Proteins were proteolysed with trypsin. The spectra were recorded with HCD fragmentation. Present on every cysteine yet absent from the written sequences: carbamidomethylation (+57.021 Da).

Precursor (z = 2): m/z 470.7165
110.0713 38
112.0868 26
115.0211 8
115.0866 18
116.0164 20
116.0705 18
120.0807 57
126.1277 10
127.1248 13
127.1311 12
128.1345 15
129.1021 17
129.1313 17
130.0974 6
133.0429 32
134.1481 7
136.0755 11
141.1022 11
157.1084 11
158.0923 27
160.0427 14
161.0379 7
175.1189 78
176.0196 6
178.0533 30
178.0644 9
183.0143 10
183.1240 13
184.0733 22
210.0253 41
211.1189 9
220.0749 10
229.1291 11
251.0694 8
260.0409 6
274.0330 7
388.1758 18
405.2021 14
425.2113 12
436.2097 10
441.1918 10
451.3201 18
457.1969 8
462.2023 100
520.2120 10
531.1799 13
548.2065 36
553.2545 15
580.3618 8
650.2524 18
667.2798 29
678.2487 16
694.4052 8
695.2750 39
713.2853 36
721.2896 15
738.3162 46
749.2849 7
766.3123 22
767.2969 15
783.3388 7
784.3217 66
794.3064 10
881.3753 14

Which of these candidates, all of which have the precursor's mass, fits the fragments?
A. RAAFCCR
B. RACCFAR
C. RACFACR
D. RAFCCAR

Answer: B
Match counts for b and y ions: 4 for A, 8 for B, 6 for C and 5 for D.

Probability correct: 99%
Fragment ions: {"y1+": 175.12, "y4+": 553.25, "y5+": 713.29, "y6+": 784.32, "b3+": 388.18, "b4+": 548.21, "b5+": 695.28, "b6+": 766.31, "y1-H2O+": 157.11, "y1-NH3+": 158.09, "y2-NH3+": 229.13, "y6-NH3+": 767.30, "b2-NH3+": 211.12, "b4-NH3+": 531.18, "b5-NH3+": 678.25, "b6-NH3+": 749.28, "a4+": 520.21, "a5+": 667.28, "a6+": 738.32, "p-NH3++": 462.20, "Imm-R-NH3": 112.09, "Imm-F": 120.08, "Imm-C(cam)": 133.04}